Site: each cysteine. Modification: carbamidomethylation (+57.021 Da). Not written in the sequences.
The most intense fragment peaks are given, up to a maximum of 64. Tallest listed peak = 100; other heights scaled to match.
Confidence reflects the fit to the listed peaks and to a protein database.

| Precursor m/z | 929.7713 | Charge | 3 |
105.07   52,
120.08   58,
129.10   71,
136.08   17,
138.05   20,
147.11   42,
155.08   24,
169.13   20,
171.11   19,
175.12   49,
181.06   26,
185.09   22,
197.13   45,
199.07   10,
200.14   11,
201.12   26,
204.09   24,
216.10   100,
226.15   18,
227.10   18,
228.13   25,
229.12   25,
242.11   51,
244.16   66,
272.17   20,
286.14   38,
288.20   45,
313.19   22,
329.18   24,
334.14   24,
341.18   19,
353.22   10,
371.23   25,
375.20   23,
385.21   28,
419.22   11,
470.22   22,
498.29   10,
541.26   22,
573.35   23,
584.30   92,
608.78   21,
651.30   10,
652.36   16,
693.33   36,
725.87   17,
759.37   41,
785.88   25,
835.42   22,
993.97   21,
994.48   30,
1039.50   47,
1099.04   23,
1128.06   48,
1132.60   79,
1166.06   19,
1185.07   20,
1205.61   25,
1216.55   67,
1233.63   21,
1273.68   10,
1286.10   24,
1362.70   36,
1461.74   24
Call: SQSDDGPIMWVRPGEQMIPTADMPK selected as M+1 - fairly high, 90%
PTMs: none | Molecular formula: C119H188N32O39S3 | Calculated mass: 2785.2874 Da | Matched intensity: 27% | Backbone bonds with an ion: 10 of 24 | Protein: Lysine-specific demethylase 9 (RSBN1, Q5VWQ0) | Organism: Homo sapiens | Measured neutral mass: 2786.292 Da (M+1 peak) | Order not shown by the fragments: S1-Q2, S3-D4, D5-G6, P7-I8, M9-W10, R12-I18, P19-D22
Peak assignments: 147.11 (y1); 244.16 (y2); 375.20 (y3); 759.37 (y7); 785.88 (y14++); 835.42 (y15++); 993.97 (y17++); 1099.04 (y19++); 1185.07 (y21++); 1286.10 (y23++); 216.10 (b2); 129.10 (y1-H2O); 226.15 (y2-H2O); 199.07 (b2-NH3); 994.48 (y17++ iso1)

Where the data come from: The sample was sourced from Homo sapiens. Sample conditions: method: strong cation exchange fractionation; extract: strong cation exchange peptide fraction; fraction: SCX fraction 5. The enzyme used for digestion was trypsin. Acquired with HCD fragmentation.